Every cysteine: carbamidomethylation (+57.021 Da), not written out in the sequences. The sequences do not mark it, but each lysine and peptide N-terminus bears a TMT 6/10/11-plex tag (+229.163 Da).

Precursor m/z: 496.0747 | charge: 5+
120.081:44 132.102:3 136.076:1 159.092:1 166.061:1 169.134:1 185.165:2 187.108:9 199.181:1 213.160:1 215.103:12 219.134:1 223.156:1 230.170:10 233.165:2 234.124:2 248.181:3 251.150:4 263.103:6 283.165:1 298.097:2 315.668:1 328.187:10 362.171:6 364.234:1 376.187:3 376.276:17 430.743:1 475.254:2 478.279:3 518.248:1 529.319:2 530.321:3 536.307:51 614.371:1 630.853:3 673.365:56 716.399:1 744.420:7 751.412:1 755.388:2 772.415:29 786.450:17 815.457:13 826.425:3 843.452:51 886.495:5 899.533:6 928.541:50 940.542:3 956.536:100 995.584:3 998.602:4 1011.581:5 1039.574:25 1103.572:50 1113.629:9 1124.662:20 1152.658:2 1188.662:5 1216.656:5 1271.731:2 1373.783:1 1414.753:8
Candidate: QRQ[Deamidated]EALM[Oxidation]LFDVLIHCK
Assignment confidence: 65%
Next best: QR[Deamidated]QEALM[Oxidation]LFDVLIHCK (25%); Q[Deamidated]RQEALM[Oxidation]LFDVLIHCK (5%)
These differ only in where the modification sits.
Measured neutral mass: 2475.337 Da
Explained peaks for the leading candidate:
120.081 44 immonium F
132.102 3 unknown
136.076 1 unknown
159.092 1 unknown
166.061 1 unknown
169.134 1 unknown
185.165 2 int VL-CO
187.108 9 int DV-CO
199.181 1 unknown
213.160 1 int VL
215.103 12 int DV
219.134 1 unknown
223.156 1 int IH-CO
230.170 10 intact tag
233.165 2 unknown
234.124 2 unknown
248.181 3 unknown
251.150 4 int IH
263.103 6 int FD
283.165 1 unknown
298.097 2 int HC
315.668 1 unknown
328.187 10 int DVL
362.171 6 int FDV
364.234 1 int LIH
376.187 3 int LFD
376.276 17 y1
430.743 1 unknown
475.254 2 int LFDV
478.279 3 unknown
518.248 1 unknown
529.319 2 unknown
530.321 3 unknown
536.307 51 y2
614.371 1 unknown
630.853 3 y8^2
673.365 56 y3
716.399 1 unknown
744.420 7 a4
751.412 1 unknown
755.388 2 b4-NH3
772.415 29 b4
786.450 17 y4
815.457 13 a5
826.425 3 b5-NH3
843.452 51 b5
886.495 5 unknown
899.533 6 y5
928.541 50 a6
940.542 3 unknown
956.536 100 b6
995.584 3 unknown
998.602 4 y6
1011.581 5 unknown
1039.574 25 b7-CH4SO
1103.572 50 b7
1113.629 9 y7
1124.662 20 unknown
1152.658 2 b8-CH4SO
1188.662 5 a8
1216.656 5 b8
1271.731 2 unknown
1373.783 1 y9
1414.753 8 b10-CH4SO

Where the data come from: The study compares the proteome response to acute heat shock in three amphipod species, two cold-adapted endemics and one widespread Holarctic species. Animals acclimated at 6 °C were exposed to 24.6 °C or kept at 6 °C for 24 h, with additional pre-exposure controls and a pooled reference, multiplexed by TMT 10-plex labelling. Experimental condition: organism: Gammarus lacustris; material: whole body; mixed conditions: heat shock (24.6 °C, 24 h), control 6 °C before and after exposition, pooled reference. The peptides result from digestion with trypsin. Run on Q Exactive. The software merged each recognised isotope cluster into one peak at charge 1.